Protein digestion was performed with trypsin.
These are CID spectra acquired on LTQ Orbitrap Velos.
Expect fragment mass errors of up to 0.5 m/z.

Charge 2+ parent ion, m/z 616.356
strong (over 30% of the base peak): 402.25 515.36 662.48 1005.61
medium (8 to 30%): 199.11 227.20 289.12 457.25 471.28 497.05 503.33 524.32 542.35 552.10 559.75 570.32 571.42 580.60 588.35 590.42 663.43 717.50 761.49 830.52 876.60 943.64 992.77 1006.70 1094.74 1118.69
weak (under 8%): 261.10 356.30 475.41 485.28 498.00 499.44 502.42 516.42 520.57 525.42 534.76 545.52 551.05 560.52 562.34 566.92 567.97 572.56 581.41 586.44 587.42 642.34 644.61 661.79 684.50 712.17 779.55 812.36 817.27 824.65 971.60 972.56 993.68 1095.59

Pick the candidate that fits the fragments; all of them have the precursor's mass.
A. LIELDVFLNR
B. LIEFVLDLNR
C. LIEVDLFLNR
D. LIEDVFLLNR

Final answer: D, LIEDVFLLNR. b and y ions that find a matching peak: 11 for A, 11 for B, 13 for C and 17 for D.

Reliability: high
Labelled peaks: 289.12 is y2; 402.25 is y3; 515.36 is y4; 662.48 is y5; 761.49 is y6; 876.60 is y7; 1005.61 is y8; 503.33 is y8²⁺; 1118.69 is y9; 559.75 is y9²⁺; 227.20 is b2; 356.30 is b3; 471.28 is b4; 570.32 is b5; 717.50 is b6; 830.52 is b7; 943.64 is b8; 199.11 is a2; 542.35 is a5; 516.42 is y4 M+1; 571.42 is b5 M+1; 663.43 is y5 M+1; 1006.70 is y8 M+1